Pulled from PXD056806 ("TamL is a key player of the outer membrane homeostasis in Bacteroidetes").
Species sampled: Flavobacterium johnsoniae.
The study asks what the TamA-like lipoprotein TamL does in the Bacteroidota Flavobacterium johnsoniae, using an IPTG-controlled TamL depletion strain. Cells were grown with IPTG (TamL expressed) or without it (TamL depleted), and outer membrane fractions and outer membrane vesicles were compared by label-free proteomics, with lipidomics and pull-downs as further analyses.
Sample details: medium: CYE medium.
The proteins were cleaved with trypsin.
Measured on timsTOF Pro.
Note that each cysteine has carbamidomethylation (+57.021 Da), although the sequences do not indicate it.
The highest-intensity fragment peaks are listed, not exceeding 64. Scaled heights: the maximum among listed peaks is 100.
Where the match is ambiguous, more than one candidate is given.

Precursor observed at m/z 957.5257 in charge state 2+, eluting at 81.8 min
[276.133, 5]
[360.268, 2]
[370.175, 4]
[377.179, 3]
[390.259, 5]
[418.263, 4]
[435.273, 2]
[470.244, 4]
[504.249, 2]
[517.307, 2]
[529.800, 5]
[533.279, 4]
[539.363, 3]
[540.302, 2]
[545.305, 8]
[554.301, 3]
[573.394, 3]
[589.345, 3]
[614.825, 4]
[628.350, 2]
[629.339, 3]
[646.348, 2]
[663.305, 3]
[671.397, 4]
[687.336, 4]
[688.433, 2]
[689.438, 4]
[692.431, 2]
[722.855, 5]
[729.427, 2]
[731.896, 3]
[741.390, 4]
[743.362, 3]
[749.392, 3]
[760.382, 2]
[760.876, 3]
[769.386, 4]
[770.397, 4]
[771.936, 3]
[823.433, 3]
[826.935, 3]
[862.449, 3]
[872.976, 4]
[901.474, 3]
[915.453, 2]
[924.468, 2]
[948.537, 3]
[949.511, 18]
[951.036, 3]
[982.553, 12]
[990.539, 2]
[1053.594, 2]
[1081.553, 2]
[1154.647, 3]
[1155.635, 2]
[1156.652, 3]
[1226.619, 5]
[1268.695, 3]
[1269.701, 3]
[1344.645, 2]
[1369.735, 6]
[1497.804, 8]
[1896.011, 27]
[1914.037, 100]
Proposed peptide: LGVFQTNTAFFDTILVK
P(correct): 0.99
Mods: none; Molecular formula: C91H140N20O25; Calculated mass: 1913.0299 Da; Error: +3.7 ppm; Explained intensity: 50%; Bonds covered: 8 of 16; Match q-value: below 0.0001; From protein: Glycine dehydrogenase (decarboxylating) (gcvP, A5FMT0); Order not fixed by the main ion series: L1-F4, T13-K17
Peak labels:
1914.04: precursor
982.55: y8
545.31: b5
1497.80: y13
1369.74: y12
1226.62: b11
671.40: y6-NH3
377.18: internal FQT
1269.70: y11 isotope
629.34: b6-NH3
743.36: b7-NH3
1154.65: y10
1268.70: y11
573.39: y5
749.39: y13++
688.43: y6
646.35: b6
915.45: b9-NH3
1053.59: y9
628.35: b6-H2O